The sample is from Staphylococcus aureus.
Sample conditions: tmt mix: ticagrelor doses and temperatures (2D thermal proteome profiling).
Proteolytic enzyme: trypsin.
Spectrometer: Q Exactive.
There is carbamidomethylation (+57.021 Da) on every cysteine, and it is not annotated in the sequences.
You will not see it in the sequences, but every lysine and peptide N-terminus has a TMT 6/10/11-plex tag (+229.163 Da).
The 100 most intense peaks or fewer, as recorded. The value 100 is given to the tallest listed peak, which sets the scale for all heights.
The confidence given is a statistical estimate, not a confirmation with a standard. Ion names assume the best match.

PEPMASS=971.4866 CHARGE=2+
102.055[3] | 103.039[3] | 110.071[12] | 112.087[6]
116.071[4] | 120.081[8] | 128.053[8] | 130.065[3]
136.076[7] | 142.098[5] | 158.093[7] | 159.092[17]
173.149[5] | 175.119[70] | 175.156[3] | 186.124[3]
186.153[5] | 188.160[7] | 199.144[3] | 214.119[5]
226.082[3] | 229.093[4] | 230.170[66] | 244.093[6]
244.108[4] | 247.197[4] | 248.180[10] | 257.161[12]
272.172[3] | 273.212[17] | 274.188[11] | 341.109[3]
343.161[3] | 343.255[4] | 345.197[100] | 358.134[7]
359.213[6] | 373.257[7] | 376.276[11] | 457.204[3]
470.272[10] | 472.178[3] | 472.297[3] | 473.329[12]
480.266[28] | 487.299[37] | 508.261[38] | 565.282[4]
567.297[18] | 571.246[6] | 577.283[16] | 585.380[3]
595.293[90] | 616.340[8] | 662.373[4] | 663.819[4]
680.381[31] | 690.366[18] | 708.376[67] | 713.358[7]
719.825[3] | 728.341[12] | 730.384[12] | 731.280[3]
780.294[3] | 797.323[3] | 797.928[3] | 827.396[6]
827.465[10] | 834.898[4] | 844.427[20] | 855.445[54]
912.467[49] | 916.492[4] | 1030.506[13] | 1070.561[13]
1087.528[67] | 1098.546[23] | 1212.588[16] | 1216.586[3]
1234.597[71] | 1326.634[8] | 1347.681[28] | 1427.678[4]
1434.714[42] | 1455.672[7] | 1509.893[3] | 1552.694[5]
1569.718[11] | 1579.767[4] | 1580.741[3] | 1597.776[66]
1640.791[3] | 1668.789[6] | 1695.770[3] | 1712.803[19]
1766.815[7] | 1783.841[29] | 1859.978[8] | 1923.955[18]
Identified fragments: y1+ = 175.12, y2+ = 274.19, y3+ = 373.26, y4+ = 487.30, y5+ = 616.34, y6+ = 730.38, y7+ = 844.43, y8+ = 1030.51, y9+ = 1087.53, y10+ = 1234.60, y11+ = 1347.68, y12+ = 1434.71, y13+ = 1597.78, b1+ = 345.20, b2+ = 508.26, b3+ = 595.29, b4+ = 708.38, b5+ = 855.45, b6+ = 912.47, b7+ = 1098.55, b8+ = 1212.59, b9+ = 1326.63, b10+ = 1455.67, b11+ = 1569.72, b12+ = 1668.79, y1-NH3+ = 158.09, y2-NH3+ = 257.16, y4-NH3+ = 470.27, y6-NH3+ = 713.36, y7-NH3+ = 827.40, y10-H2O+ = 1216.59, y13-H2O+ = 1579.77, y13-NH3+ = 1580.74, b3-H2O+ = 577.28, b4-H2O+ = 690.37, b11-NH3+ = 1552.69, a2+ = 480.27, a3+ = 567.30, a4+ = 680.38, a10+ = 1427.68, a12+ = 1640.79, NV-CO internal = 186.12, VV internal = 199.14, NV internal = 214.12, NE-H2O internal = 226.08, NN internal = 229.09, NE internal = 244.09, GW internal = 244.11, ENV internal = 343.16, NNE internal = 358.13, NENV internal = 457.20, NNEN internal = 472.18, immonium E = 102.06, immonium R-NH3 = 112.09, immonium F = 120.08, immonium Y = 136.08, immonium W = 159.09, cleaved tag = 230.17
Putative peptide: DYSIFGWNNENVVR
P(correct): 99%
Competing matches: nothing close
Modifications: only the fixed ones; Formula: C85[13C]4H129N22[15N]O26; Precursor error: +0.1 ppm; Explained intensity: 81%; Bonds covered: 13 of 13; Source protein: Clumping factor B (clfB, Q99R07); Position in protein: 516-529; Observed mass: 1940.959 Da; Order taken from the database: none